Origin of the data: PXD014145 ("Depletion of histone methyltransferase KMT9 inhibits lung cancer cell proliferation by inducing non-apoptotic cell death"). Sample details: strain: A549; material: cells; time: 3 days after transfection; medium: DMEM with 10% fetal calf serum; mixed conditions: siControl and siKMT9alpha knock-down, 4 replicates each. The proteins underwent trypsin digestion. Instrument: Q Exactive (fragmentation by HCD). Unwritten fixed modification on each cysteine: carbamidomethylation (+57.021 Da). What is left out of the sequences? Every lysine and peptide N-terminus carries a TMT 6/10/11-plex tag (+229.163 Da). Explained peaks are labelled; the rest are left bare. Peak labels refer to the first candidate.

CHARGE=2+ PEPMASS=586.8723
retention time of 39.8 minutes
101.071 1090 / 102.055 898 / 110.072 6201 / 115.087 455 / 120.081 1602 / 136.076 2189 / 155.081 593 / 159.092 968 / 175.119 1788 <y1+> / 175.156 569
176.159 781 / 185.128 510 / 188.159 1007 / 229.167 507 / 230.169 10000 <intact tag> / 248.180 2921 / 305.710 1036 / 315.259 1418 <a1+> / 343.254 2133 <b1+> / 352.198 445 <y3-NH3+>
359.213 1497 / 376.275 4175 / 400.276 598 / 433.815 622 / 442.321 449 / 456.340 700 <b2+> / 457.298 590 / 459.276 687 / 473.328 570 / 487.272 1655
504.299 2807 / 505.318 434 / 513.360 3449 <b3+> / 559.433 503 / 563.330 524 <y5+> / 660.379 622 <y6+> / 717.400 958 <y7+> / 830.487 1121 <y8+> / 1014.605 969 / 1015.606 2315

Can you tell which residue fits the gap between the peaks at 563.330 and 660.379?
The gap equals 97.049 and corresponds to proline (P), which has a residue mass of 97.053.

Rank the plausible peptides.
LLGPPPPPR
Confidence: 99%

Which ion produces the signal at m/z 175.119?
m/z 175.119 corresponds to y1+, i.e. the last residue (R), charge 1+.

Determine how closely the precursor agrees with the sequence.
The error is +1.7 ppm, given a calculated m/z of 586.8713.

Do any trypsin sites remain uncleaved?
Zero missed sites.

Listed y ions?
y1, y5, y6, y7 and y8.